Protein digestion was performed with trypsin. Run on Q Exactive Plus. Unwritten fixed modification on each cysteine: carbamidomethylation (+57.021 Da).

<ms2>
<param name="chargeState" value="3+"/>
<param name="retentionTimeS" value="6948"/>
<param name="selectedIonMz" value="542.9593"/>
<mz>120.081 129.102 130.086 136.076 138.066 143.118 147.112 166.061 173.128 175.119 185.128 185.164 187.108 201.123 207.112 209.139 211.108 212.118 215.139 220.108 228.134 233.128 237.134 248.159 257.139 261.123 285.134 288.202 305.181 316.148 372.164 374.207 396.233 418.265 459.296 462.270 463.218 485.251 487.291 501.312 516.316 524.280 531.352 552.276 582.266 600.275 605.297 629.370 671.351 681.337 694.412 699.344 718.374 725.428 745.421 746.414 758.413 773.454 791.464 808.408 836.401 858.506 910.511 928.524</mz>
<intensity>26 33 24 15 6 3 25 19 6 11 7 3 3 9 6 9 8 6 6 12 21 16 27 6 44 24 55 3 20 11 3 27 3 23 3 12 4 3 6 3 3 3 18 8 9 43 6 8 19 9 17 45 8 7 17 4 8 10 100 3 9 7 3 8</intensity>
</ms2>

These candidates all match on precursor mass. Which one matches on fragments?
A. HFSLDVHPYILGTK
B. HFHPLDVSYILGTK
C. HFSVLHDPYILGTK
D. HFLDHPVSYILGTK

A - HFSLDVHPYILGTK.

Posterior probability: 0.99
Peak labels: 791.464 y7, 285.134 b2, 699.344 b6, 257.139 a2, 600.275 b5, 129.102 y1-H2O, 237.134 int(VH), 374.207 int(PYI), 120.081 imm. F, 147.112 y1, 130.086 y1-NH3, 261.123 int(PY), 418.265 y4, 305.181 y3, 671.351 a6, 531.352 y5, 694.412 y6, 233.128 int(PY-CO), 136.076 imm. Y, 316.148 int(SLD), 773.454 y7-H2O, 582.266 b5-H2O, 209.139 int(VH-CO), 201.123 y4-NH3 2+, 681.337 b6-H2O, 836.401 b7, 928.524 y8, 248.159 y2, 487.291 int(PYIL), 463.218 int(FSLD), 396.233 y7 2+, 910.511 y8-H2O, 372.164 b3, 808.408 a7, 485.251 b4